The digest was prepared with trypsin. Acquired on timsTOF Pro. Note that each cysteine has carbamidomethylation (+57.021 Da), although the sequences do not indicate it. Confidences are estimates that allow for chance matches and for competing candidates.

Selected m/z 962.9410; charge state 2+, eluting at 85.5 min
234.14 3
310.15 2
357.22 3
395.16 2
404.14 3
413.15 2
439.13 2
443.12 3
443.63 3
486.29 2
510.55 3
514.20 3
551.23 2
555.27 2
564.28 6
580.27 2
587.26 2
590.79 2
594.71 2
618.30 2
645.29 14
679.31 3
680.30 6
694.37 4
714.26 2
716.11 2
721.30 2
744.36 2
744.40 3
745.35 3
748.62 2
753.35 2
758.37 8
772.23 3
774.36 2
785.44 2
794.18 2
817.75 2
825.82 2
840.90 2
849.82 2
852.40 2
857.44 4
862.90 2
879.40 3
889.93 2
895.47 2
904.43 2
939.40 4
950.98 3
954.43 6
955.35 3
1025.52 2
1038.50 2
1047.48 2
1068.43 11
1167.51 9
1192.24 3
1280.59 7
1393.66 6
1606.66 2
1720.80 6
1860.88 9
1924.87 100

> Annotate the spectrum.
234.14: y2 +SK; 564.28: y5 +WSG; 679.31: y6 +D; 939.40: y8 +ME; 1068.43: y9 +E; 1167.51: y10 +V; 1280.59: y11 +L; 1393.66: y12 +L; 1720.80: y15 +PTE; 645.29: b6; 758.37: b7 +L; 857.44: b8 +V; 753.35: y13-17^2+; 852.40: y15-17^2+; 514.20: b5-18; 694.37: b7-64; 954.43: precursor-17^2+; 1924.87: precursor

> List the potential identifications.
{"M[Oxidation]GPTELLVEMEDWSGSK": 0.99}

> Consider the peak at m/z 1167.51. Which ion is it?
The ion observed at m/z 1167.51 is y10. It represents the last 10 residues (VEMEDWSGSK), charge 1+.

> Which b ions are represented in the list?
b6, b7 and b8.

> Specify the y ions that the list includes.
y2, y5, y6, y8, y9, y10, y11, y12 and y15.

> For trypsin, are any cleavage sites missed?
Count: 0.